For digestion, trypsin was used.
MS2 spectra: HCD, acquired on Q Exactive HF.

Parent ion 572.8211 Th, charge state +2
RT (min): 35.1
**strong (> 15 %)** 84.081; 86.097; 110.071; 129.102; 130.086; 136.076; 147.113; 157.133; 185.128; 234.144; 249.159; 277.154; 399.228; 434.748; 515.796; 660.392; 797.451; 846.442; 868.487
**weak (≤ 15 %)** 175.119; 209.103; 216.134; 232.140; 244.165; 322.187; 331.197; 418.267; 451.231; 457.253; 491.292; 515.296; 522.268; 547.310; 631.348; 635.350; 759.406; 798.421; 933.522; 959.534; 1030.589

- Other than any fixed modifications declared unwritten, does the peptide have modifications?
  None.

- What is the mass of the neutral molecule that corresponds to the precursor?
  (m/z − 1.00728) × 2 = 1143.628 Da.

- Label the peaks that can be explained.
  147.113 y1 +K
234.144 y2 +S
418.267 y4 +AL
547.310 y5 +E
660.392 y6 +I
797.451 y7 +H
399.228 y7++
868.487 y8 +A
434.748 y8++
491.292 y9++ +L
277.154 b2 +YL
798.421 b7
129.102 y1-H2O
130.086 y1-NH3
216.134 y2-H2O
322.187 y6-NH3++
249.159 a2
157.133 int(LA-CO)
185.128 int(LA)
209.103 int(AH)
451.231 int(AHIE)
84.081 Imm-K-NH3
86.097 Imm-L/I
110.071 Imm-H
136.076 Imm-Y

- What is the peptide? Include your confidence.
  1. YLAHIEALSK 0.99

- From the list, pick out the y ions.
  y1, y2, y4, y5, y6, y7, y8 and y9.

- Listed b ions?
  b2 and b7.